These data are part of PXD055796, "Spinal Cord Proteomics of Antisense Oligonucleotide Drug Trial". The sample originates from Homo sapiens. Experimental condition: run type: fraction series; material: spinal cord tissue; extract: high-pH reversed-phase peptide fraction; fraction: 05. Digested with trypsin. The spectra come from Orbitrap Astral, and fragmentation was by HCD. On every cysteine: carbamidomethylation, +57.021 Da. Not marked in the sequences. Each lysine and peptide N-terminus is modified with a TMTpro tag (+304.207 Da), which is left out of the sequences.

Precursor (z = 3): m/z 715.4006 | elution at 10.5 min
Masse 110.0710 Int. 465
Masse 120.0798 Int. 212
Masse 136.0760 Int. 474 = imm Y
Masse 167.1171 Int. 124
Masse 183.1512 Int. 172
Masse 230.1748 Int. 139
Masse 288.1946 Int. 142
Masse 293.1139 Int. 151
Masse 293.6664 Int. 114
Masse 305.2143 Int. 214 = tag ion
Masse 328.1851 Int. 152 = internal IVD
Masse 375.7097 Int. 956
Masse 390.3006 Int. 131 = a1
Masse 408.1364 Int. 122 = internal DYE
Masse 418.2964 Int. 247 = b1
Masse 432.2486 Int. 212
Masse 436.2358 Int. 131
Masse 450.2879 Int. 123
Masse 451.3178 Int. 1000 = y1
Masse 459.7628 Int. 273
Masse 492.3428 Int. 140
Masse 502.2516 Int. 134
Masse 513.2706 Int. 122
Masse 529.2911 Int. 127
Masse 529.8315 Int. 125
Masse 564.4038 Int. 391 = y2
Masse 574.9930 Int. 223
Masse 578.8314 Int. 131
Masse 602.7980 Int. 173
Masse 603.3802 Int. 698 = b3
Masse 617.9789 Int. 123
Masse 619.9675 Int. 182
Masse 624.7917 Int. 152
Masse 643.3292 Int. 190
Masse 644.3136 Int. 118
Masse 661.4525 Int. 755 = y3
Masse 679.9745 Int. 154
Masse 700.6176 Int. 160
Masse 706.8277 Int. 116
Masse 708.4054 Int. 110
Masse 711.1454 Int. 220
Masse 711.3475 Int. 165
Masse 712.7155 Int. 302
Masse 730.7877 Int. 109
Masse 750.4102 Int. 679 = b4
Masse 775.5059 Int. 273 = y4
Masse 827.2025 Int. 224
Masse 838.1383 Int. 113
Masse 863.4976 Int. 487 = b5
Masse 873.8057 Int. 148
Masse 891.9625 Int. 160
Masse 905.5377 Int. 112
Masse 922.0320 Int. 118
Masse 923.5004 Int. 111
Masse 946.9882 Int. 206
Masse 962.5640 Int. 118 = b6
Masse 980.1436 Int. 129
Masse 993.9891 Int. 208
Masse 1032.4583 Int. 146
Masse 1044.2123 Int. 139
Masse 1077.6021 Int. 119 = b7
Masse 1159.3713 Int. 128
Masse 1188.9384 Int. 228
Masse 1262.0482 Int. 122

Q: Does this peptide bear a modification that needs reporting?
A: Yes - oxidation on M4.

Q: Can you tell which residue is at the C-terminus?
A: K, that is, lysine.

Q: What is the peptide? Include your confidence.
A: {"LGQM(+15.99)IVDYENPLK": "secure"}

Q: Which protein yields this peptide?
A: Nck-associated protein 1 (NCKAP1, Q9Y2A7), residues 178 to 190.